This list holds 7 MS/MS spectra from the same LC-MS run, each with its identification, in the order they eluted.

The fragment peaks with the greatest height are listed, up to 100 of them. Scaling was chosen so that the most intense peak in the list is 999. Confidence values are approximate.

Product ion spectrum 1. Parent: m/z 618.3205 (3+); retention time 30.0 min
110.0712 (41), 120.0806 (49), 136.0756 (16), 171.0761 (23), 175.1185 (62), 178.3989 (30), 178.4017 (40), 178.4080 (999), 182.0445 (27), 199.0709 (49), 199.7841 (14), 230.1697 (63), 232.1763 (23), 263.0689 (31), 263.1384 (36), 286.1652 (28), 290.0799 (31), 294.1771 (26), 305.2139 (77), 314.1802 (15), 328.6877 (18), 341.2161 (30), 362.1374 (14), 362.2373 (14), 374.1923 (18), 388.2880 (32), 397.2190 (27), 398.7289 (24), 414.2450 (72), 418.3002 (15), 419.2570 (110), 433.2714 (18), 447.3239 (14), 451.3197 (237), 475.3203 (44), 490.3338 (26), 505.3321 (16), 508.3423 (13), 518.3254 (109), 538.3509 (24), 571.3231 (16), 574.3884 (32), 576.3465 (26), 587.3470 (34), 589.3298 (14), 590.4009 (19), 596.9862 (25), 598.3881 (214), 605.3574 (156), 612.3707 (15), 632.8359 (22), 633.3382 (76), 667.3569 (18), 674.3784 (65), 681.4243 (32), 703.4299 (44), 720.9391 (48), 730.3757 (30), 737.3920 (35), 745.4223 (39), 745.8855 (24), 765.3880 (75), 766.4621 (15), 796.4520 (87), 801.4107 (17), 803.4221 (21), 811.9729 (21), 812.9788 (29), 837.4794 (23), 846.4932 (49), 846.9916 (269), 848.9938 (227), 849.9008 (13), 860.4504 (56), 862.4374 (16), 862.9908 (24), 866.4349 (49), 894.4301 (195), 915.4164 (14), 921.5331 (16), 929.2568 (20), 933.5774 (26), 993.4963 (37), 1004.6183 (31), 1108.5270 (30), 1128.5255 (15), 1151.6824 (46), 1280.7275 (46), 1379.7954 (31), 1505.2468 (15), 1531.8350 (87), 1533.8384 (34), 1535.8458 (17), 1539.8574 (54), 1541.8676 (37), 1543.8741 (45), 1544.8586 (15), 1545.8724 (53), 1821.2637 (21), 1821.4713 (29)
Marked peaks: y1 +K(tmtpro) at 451.3197, y2 +F at 598.3881, y3 +M(ox) at 745.4223, y4 +D at 860.4504, b1 +(tmtpro)-N at 419.2570, b2 +V at 518.3254, b3 +S at 605.3574, b4 +C(cam) at 765.3880, b5 +E at 894.4301, b6 +V at 993.4963, b7 +D at 1108.5270, y3-64 at 681.4243, y4-64 at 796.4520, b3-18 at 587.3470, a2 at 490.3338, a4 at 737.3920, a5 at 866.4349, precursor-64^3+ at 596.9862, int VDM(ox) at 362.1374, imm. F at 120.0806, intact tag at 305.2139
Possible identities:
1. (tmtpro)-NVSC(cam)EVDM(ox)FK(tmtpro) - 99%
Probable second peptide in the scan: (tmtpro)-GIVEFASK(tmtpro)PAAR/3 at m/z 618.71, with y1 at 175.1185, y4 at 414.2450, b2 at 475.3203, b3 at 574.3884, b4 at 703.4299, b6 at 921.5331, y6 at 933.5774, y7 at 1004.6183, y8 at 1151.6824, y9 at 1280.7275, y10 at 1379.7954

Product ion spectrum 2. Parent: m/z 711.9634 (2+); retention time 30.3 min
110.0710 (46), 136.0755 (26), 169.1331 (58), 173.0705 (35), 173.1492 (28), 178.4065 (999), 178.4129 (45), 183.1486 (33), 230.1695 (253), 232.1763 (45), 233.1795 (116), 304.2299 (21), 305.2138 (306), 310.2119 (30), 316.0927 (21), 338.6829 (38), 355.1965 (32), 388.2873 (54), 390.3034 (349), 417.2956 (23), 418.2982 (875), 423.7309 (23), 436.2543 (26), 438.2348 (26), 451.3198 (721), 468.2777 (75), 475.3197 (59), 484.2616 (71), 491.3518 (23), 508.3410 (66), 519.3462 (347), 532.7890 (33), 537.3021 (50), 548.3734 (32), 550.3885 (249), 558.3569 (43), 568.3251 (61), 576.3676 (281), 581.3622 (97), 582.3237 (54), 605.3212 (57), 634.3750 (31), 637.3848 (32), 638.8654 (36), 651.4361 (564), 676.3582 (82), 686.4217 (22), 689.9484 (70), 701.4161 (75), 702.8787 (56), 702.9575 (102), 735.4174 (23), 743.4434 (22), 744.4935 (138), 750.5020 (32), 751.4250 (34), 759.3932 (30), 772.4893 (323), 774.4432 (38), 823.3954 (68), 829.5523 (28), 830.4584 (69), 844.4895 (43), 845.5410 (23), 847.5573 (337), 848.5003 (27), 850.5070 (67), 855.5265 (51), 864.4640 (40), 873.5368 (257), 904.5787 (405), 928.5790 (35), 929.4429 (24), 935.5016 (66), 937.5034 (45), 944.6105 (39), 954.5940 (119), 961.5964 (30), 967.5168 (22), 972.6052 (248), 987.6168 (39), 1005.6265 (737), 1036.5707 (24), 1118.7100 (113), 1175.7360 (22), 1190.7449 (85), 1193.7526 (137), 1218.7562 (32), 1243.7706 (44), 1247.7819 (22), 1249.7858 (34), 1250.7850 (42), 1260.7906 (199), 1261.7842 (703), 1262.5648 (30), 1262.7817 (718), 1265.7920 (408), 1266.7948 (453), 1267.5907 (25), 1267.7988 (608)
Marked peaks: y1 +K(tmtpro) at 451.3198, y2 +V at 550.3885, y3 +T at 651.4361, y4 +V at 750.5020, y5 +P at 847.5573, y6 +G at 904.5787, y7 +T at 1005.6265, b1 +(tmtpro)-I at 418.2982, b2 +T at 519.3462, b3 +G at 576.3676, b5 +PV at 772.4893, b6 +T at 873.5368, b7 +V at 972.6052, y5-18 at 829.5523, y7-18 at 987.6168, b3-18 at 558.3569, b6-18 at 855.5265, b7-18 at 954.5940, a1 at 390.3034, a2 at 491.3518, a3 at 548.3734, a5 at 744.4935, a6 at 845.5410, a7 at 944.6105, precursor-18^2+ at 702.9575, int TGPV at 355.1965, intact tag at 305.2138
Possible identities:
1. (tmtpro)-ITGPVTVK(tmtpro) - 99%

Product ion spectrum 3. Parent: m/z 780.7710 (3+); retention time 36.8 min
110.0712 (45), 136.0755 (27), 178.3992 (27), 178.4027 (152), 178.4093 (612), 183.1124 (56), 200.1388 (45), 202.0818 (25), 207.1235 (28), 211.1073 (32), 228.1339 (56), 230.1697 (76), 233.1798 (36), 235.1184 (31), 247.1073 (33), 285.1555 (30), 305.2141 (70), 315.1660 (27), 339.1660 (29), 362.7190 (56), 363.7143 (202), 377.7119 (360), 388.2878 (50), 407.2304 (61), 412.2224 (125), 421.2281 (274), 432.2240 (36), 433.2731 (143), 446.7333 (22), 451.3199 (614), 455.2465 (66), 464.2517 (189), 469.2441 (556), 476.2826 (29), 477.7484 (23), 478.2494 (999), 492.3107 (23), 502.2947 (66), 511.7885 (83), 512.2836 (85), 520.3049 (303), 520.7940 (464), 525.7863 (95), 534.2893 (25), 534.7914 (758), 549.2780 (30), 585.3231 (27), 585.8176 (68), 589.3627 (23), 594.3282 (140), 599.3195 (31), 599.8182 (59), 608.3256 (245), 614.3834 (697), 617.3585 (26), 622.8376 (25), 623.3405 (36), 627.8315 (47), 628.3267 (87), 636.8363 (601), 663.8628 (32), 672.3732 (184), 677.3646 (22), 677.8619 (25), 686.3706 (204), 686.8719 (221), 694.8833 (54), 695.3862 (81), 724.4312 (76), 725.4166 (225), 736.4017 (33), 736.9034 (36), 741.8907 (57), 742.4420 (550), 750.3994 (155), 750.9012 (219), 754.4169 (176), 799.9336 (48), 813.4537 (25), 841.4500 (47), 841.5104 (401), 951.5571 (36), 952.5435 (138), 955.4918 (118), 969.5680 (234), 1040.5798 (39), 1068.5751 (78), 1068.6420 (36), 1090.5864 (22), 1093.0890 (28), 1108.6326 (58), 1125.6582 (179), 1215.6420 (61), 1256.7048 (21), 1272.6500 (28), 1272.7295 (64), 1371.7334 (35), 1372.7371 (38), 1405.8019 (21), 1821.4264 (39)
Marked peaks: y1 +K(tmtpro) at 451.3199, y2 +Y at 614.3834, y3 +Q at 742.4420, y4 +V at 841.5104, y5 +Q at 969.5680, y6 +V at 1068.6420, y7 +G at 1125.6582, y8 +F at 1272.7295, b1 +(tmtpro)-Q at 433.2731, b2 +S at 520.3049, b3 +P at 617.3585, b4 +H at 754.4169, b4^2+ at 377.7119, b5 +S at 841.4500, b5^2+ at 421.2281, b6 +N at 955.4918, b6^2+ at 478.2494, b7 +L at 1068.5751, b7^2+ at 534.7914, b8 +F at 1215.6420, b8^2+ at 608.3256, b9^2+ +G at 636.8363, b10 +V at 1371.7334, b10^2+ at 686.3706, b11^2+ +Q at 750.3994, b12^2+ +V at 799.9336, y3-18 at 724.4312, y3-17 at 725.4166, y5-17 at 952.5435, y7-17 at 1108.6326, b2-18 at 502.2947, b4-18 at 736.4017, b5-18^2+ at 412.2224, b6-18^2+ at 469.2441, b7-18^2+ at 525.7863, b8-18^2+ at 599.3195, b8-17^2+ at 599.8182, b9-18^2+ at 627.8315, b9-17^2+ at 628.3267, b10-18^2+ at 677.3646, b10-17^2+ at 677.8619, b11-17^2+ at 741.8907, a2 at 492.3107, a3 at 589.3627, a5 at 813.4537, a7 at 1040.5798, int NL-28 at 200.1388, int SN at 202.0818, int PH-28 at 207.1235, int NL at 228.1339, int PH at 235.1184, int GVQ at 285.1555, int SNL at 315.1660, int NLFG at 432.2240, int PHSNL at 549.2780, imm. H at 110.0712, imm. Y at 136.0755, intact tag at 305.2141, b10^2+ iso1 at 686.8719, b11^2+ iso1 at 750.9012, b10 iso1 at 1372.7371
Possible identities:
1. (tmtpro)-QSPHSNLFGVQVQYK(tmtpro) - 99%

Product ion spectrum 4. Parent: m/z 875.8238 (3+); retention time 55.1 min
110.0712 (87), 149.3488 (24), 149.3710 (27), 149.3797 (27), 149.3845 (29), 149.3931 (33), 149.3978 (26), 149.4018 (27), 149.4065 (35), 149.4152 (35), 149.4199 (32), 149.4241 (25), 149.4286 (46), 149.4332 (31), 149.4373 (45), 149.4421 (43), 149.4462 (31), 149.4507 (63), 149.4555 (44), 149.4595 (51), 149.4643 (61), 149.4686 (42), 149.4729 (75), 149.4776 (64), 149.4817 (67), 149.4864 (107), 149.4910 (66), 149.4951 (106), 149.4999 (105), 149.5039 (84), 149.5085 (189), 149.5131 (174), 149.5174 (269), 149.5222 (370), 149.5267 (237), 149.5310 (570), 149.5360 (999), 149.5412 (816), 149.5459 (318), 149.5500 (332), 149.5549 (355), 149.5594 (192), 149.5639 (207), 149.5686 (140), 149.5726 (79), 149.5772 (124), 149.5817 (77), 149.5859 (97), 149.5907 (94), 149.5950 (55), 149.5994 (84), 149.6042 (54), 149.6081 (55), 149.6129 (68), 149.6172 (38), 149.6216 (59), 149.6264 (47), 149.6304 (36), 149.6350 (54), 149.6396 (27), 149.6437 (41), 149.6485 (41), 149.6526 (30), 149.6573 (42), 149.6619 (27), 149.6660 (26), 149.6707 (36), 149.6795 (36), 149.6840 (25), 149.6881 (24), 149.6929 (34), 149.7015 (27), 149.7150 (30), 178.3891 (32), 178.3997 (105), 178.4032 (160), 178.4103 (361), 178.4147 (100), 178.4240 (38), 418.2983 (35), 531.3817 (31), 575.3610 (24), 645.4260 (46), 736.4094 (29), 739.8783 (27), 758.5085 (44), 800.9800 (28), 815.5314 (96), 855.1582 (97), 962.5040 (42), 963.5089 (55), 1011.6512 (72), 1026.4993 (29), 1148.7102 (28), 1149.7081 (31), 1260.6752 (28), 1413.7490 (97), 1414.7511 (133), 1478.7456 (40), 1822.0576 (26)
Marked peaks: y9 at 1026.4993, b1 +(tmtpro)-I at 418.2983, b2 +I at 531.3817, b3 +N at 645.4260, b4 +L at 758.5085, b5 +G at 815.5314, b7 +PV at 1011.6512, b8 +H at 1148.7102, y7-64 at 736.4094, y9-64 at 962.5040, y14-64 at 1413.7490, imm. H at 110.0712, b8 iso1 at 1149.7081, y14-64 iso1 at 1414.7511
Possible identities:
1. (tmtpro)-IINLGPVHPGPLSPEPQPM(ox)GVR - 90%

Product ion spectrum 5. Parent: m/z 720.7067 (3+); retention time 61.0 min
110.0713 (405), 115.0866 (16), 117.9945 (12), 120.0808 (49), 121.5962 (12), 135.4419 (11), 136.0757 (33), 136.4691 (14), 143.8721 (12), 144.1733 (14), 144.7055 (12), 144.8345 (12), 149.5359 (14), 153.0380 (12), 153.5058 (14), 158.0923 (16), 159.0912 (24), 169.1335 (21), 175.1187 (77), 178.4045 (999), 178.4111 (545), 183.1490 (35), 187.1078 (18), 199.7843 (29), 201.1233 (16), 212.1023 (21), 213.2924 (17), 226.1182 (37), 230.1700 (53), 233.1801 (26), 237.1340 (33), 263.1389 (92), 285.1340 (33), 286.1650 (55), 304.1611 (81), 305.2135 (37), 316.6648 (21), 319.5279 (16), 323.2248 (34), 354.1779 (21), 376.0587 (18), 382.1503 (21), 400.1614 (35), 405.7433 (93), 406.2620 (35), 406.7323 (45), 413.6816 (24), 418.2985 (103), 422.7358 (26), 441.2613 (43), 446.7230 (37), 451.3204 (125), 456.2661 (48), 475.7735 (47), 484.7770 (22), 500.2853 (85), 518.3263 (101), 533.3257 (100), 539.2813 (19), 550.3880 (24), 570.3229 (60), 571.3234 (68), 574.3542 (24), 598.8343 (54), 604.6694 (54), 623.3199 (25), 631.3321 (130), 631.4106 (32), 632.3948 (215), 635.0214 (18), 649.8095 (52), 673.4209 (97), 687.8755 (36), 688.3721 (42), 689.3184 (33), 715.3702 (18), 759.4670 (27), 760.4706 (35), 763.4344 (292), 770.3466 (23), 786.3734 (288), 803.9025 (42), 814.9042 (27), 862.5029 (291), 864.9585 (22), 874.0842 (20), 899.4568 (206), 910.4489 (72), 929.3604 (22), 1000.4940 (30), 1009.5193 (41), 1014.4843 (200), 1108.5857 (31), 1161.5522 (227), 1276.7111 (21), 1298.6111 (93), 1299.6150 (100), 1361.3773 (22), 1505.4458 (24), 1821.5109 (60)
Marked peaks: y1 +R at 175.1187, y2 +E at 304.1611, y5 +QQE at 689.3184, y6 +P at 786.3734, y7 +L at 899.4568, y8 +D at 1014.4843, y9 +F at 1161.5522, y10 +H at 1298.6111, y10^2+ at 649.8095, b1 +(tmtpro)-I at 418.2985, b2 +D at 533.3257, b3 +V at 632.3948, b4 +M at 763.4344, b5 +V at 862.5029, b6^2+ +H at 500.2853, b8^2+ +FD at 631.3321, b9^2+ +L at 687.8755, y1-17 at 158.0923, int PQ at 226.1182, int VH at 237.1340, int HF at 285.1340, int PQQ at 354.1779, int HFD at 400.1614, imm. H at 110.0713, imm. F at 120.0808, intact tag at 305.2135, b9^2+ iso1 at 688.3721, y10 iso1 at 1299.6150
Possible identities:
1. (tmtpro)-IDVMVHFDLPQQEER - 99%

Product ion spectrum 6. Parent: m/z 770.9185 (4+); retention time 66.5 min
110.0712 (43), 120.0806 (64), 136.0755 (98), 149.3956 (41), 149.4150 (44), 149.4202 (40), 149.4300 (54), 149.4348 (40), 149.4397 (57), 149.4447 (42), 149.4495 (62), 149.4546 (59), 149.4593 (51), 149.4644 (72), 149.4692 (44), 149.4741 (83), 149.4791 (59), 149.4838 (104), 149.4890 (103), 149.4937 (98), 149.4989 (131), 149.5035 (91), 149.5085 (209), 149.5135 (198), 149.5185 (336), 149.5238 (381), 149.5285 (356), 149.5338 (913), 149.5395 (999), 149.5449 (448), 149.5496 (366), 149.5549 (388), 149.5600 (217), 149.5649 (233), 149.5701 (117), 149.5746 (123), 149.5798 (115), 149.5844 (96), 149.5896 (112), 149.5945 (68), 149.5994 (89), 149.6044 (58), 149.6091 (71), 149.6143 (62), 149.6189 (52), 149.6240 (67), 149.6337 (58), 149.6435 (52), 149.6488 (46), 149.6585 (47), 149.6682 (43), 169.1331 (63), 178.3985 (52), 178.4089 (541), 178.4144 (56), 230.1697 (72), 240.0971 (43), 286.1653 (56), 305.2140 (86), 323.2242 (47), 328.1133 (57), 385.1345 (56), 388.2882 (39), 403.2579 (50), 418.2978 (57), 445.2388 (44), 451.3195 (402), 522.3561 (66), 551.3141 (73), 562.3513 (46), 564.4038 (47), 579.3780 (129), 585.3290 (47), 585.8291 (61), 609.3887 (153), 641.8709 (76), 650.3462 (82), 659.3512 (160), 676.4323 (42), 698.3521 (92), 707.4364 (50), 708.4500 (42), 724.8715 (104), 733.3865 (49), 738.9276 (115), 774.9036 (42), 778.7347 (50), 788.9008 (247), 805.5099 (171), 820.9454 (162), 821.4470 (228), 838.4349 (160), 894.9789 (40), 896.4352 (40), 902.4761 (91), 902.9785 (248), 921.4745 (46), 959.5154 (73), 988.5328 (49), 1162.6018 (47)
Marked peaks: y1 +K(tmtpro) at 451.3195, y2 +A at 522.3561, y3 +S at 609.3887, y4 +V at 708.4500, y5 +P at 805.5099, y5^2+ at 403.2579, b6^2+ at 445.2388, b7 +V at 988.5328, b8^2+ +L at 551.3141, b10^2+ +SE at 659.3512, b11^2+ +M at 724.8715, b12^2+ +Q at 788.9008, b13^2+ +V at 838.4349, b14^2+ +I at 894.9789, b9-18^2+ at 585.8291, b10-18^2+ at 650.3462, imm. H at 110.0712, intact tag at 305.2140
Possible identities:
1. (tmtpro)-SSVSHSVLSEMQVIEQETPVSAK(tmtpro) - 99%

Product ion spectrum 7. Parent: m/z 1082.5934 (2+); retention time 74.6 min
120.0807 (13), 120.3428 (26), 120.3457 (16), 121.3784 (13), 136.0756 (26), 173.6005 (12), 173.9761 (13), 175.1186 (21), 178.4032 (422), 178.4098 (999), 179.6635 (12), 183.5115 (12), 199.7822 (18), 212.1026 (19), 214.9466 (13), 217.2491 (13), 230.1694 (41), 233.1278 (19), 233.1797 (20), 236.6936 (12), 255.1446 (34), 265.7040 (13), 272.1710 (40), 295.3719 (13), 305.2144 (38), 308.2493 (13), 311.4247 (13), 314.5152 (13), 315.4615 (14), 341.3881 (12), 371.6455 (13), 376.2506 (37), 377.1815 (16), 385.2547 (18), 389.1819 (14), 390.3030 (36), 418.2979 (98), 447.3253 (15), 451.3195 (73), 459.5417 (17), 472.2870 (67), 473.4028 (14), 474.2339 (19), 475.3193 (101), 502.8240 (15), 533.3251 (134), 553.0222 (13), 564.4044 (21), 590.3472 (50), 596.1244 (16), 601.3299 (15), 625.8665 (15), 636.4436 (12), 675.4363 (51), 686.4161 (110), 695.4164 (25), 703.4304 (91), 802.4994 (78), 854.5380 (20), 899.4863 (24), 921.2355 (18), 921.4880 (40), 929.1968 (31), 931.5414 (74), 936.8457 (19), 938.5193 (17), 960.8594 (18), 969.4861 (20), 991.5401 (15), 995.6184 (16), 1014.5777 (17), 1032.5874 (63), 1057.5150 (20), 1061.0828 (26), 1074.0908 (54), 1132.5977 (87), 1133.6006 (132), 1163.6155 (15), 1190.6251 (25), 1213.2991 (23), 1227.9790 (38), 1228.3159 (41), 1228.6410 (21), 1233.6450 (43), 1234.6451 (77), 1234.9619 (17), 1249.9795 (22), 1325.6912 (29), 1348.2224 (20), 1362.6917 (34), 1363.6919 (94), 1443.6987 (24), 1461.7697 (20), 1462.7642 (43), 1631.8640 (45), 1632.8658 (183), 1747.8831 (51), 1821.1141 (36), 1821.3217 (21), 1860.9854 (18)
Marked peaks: y1 +R at 175.1186, y2 +P at 272.1710, y3 +L at 385.2547, y4 +S at 472.2870, y5 +E at 601.3299, y10 at 1132.5977, y11 +T at 1233.6450, y12 +E at 1362.6917, y13 +V at 1461.7697, y15 +GL at 1631.8640, b1 +(tmtpro)-L at 418.2979, b2 +D at 533.3251, b3 +G at 590.3472, b4 +L at 703.4304, b5 +V at 802.4994, b6 +E at 931.5414, b7 +T at 1032.5874, y2-17 at 255.1446, b7-18 at 1014.5777, a1 at 390.3030, a4 at 675.4363, imm. Y at 136.0756, intact tag at 305.2144
Possible identities:
1. (tmtpro)-LDGLVETPTGYIESLPR - 99%

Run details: The biological source of the sample is Homo sapiens. The proteins underwent trypsin digestion. Data were collected with HCD fragmentation on Orbitrap Fusion Lumos.